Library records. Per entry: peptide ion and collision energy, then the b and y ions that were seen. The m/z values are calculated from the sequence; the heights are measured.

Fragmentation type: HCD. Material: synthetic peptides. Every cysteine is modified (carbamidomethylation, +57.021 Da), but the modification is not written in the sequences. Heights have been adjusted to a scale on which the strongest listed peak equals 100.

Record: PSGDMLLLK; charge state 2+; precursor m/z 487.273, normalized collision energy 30
[147.113,25] <y1>
[185.092,20] <b2>
[242.114,2] <b3>
[260.197,19] <y2>
[357.140,15] <b4>
[373.281,12] <y3>
[486.365,4] <y4>
[488.181,7] <b5>
[601.265,21] <b6>
[617.405,10] <y5>
[714.349,14] <b7>
[732.432,4] <y6>
[789.454,40] <y7>
[827.433,2] <b8>
[876.486,100] <y8>

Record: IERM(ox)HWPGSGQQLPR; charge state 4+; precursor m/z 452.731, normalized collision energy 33
[136.589,6] <y2++>
[175.119,38] <y1>
[193.132,1] <y3++>
[243.134,2] <b2>
[272.172,100] <y2>
[342.168,4] <b5++>
[385.256,38] <y3>
[399.235,1] <b3>
[435.208,21] <b6++>
[470.254,3] <y9++>
[483.734,5] <b7++>
[512.245,14] <b8++>
[513.314,36] <y4>
[546.270,3] <b4>
[555.761,10] <b9++>
[584.272,20] <b10++>
[648.301,21] <b11++>
[683.329,25] <b5>
[712.330,4] <b12++>
[869.409,35] <b6>
[1023.483,1] <b8>
[1167.536,1] <b10>

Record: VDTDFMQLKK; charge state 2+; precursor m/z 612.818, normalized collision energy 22
[147.113,28] <y1>
[215.103,23] <b2>
[275.208,6] <y2>
[316.150,7] <b3>
[388.292,6] <y3>
[397.733,2] <y6++>
[431.177,15] <b4>
[505.771,100] <y8++>
[516.350,7] <y4>
[563.284,31] <y9++>
[578.246,6] <b5>
[647.391,10] <y5>
[794.459,21] <y6>
[837.345,3] <b7>
[909.486,13] <y7>
[950.429,7] <b8>
[1010.534,37] <y8>
[1125.561,8] <y9>

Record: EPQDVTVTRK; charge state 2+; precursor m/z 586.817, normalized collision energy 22
[147.113,8] <y1>
[227.103,5] <b2>
[303.214,6] <y2>
[404.262,16] <y3>
[470.188,9] <b4>
[473.769,39] <y8++>
[503.330,21] <y4>
[513.764,11] <b9++>
[522.296,100] <y9++>
[604.378,82] <y5>
[703.446,43] <y6>
[818.473,24] <y7>
[946.532,8] <y8>
[1026.521,11] <b9>

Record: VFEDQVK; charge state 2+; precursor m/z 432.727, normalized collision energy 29
[147.113,8] <y1>
[246.181,11] <y2>
[247.144,15] <b2>
[374.240,11] <y3>
[383.193,6] <y6++>
[489.267,25] <y4>
[618.309,100] <y5>
[765.378,92] <y6>

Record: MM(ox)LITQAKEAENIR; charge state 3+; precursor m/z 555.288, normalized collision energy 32
[175.119,20] <y1>
[279.083,43] <b2>
[288.203,5] <y2>
[392.167,18] <b3>
[402.246,11] <y3>
[430.235,8] <y7++>
[465.754,7] <y8++>
[529.783,9] <y9++>
[531.289,12] <y4>
[580.307,85] <y10++>
[602.326,38] <y5>
[636.849,57] <y11++>
[693.391,100] <y12++>
[731.368,64] <y6>
[745.373,3] <b13++>
[766.909,31] <y13++>
[859.463,33] <y7>
[930.500,35] <y8>
[1058.559,13] <y9>
[1159.607,28] <y10>
[1272.691,4] <y11>

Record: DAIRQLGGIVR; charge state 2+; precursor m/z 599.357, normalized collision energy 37
[175.119,54] <y1>
[187.071,8] <b2>
[274.187,4] <y2>
[300.155,5] <b3>
[387.271,1] <y3>
[406.225,1] <b8++>
[444.293,4] <y4>
[449.783,4] <y8++>
[456.257,10] <b4>
[501.314,24] <y5>
[506.325,4] <y9++>
[541.843,100] <y10++>
[584.315,4] <b5>
[614.398,18] <y6>
[697.399,3] <b6>
[742.457,23] <y7>
[754.421,2] <b7>
[811.442,19] <b8>
[924.526,19] <b9>
[1023.595,7] <b10>

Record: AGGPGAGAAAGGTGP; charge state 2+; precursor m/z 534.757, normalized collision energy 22
[116.071,70] <y1>
[129.066,2] <b2>
[173.092,100] <y2>
[186.087,6] <b3>
[274.140,15] <y3>
[283.140,2] <b4>
[331.161,8] <y4>
[340.162,11] <b5>
[388.183,34] <y5>
[411.199,43] <b6>
[459.220,39] <y6>
[468.220,49] <b7>
[530.257,30] <y7>
[539.257,28] <b8>
[601.294,4] <y8>
[610.294,28] <b9>
[658.315,20] <y9>
[681.331,33] <b10>
[729.353,4] <y10>
[738.353,9] <b11>
[795.374,11] <b12>
[883.427,5] <y12>
[896.422,43] <b13>
[953.444,40] <b14>